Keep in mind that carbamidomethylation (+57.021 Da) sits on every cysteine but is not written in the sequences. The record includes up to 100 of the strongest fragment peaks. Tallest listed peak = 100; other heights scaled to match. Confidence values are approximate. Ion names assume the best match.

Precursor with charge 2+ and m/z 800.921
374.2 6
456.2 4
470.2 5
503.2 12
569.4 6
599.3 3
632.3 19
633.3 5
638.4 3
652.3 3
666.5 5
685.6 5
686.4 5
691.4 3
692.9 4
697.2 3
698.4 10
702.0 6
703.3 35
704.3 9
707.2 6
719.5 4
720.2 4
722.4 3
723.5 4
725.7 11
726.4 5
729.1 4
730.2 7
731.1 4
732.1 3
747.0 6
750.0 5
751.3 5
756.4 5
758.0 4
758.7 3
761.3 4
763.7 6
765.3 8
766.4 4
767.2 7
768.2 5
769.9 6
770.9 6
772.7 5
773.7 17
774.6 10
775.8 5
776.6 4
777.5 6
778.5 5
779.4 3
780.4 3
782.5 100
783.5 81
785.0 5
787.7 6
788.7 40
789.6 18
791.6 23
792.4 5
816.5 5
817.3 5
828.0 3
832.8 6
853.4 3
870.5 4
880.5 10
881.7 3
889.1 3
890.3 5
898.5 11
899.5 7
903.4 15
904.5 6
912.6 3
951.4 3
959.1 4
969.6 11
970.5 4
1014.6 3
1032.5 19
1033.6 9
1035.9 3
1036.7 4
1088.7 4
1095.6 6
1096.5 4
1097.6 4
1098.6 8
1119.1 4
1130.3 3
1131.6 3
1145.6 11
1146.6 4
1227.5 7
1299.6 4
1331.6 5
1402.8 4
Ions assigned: {"703.3": "y6", "632.3": "y5", "1032.5": "y9", "903.4": "y8", "503.2": "y4", "1145.6": "y10", "898.5": "b8", "969.6": "b9", "698.4": "b6", "880.5": "b8-H2O", "704.3": "y6 13C", "1033.6": "y9 13C", "1098.6": "b10", "899.5": "b8 13C", "569.4": "b5", "904.5": "y8 13C", "374.2": "y3", "816.5": "y7", "1331.6": "y11", "633.3": "y5 13C", "1146.6": "y10 13C", "870.5": "a8", "970.5": "b9 13C", "1014.6": "y9-H2O"}
Proposed peptide: VVAWLESLAEEAQR (secure, 99%)
Elemental formula: C71H113N19O23; Cleavages seen: 9 of 13; From protein: Nuclear pore complex protein (CHLRE_10g425675v5, A0A2K3D9H2); Position in protein: 134-147; Taxon: Chlamydomonas reinhardtii; Measured neutral mass: 1599.827 Da

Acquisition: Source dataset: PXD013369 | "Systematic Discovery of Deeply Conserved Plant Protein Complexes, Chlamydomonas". This one is from Chlamydomonas reinhardtii. Recorded for this sample: run type: fraction series; strain: UTEX 2337 (cell wall-less); material: whole cells; extract: nuclear extract (CelLytic PN kit); method: size exclusion fractionation (BioSep-SEC-s4000), Orbitrap Fusion; fraction: 14. Proteins were proteolysed with trypsin. Fragments were measured at unit resolution, so match them within 0.5 m/z.